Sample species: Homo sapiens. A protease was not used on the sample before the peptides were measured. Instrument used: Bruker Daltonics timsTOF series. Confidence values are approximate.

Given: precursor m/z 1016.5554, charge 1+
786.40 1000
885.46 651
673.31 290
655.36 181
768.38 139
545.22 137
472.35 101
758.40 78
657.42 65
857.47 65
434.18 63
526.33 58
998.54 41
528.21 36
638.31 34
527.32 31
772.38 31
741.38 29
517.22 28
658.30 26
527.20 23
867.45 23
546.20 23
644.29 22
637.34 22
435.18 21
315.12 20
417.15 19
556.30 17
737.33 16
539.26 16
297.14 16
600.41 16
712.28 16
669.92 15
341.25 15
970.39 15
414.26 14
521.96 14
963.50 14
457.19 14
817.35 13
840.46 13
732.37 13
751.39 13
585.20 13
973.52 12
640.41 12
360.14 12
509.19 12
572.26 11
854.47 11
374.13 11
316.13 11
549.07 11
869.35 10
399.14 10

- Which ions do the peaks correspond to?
  472.35 is y4 | 600.41 is y5 | 657.42 is y6 | 360.14 is b3 | 417.15 is b4 | 545.22 is b5 | 673.31 is b6 | 786.40 is b7 | 885.46 is b8 | 399.14 is b4-H2O | 527.20 is b5-H2O | 768.38 is b7-H2O | 867.45 is b8-H2O | 517.22 is a5 | 758.40 is a7 | 857.47 is a8 | 998.54 is parent-H2O | 341.25 is internal KIV

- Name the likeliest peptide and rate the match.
  1. TEEGQKIVL (confidence 99%)

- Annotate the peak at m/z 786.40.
  mz=786.40; ion=b7; description=the first 7 residues (TEEGQKI), charge 1+

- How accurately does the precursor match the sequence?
  The calculated m/z equals 1016.5623; accordingly, the error equals -6.7 ppm.

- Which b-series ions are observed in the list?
  b3, b4, b5, b6, b7 and b8.